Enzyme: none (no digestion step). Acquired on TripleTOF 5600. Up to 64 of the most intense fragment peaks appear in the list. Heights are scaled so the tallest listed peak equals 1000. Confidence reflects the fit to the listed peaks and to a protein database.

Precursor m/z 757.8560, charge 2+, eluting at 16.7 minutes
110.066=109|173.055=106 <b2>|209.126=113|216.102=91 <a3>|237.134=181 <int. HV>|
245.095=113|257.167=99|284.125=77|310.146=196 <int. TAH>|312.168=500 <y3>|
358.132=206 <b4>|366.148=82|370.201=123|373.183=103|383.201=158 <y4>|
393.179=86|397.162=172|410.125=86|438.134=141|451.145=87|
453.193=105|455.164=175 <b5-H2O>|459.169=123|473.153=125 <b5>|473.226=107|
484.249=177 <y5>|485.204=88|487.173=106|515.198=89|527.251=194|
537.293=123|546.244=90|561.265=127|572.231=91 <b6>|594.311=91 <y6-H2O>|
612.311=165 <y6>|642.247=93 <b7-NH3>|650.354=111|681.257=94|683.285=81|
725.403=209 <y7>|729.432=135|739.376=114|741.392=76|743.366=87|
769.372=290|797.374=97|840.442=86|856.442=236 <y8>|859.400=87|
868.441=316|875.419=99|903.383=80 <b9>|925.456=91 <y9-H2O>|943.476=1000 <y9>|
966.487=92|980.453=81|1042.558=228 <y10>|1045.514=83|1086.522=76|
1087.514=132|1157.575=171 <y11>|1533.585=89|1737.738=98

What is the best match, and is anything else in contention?
DGANDVSMIQTAHVG
Posterior probability: 0.99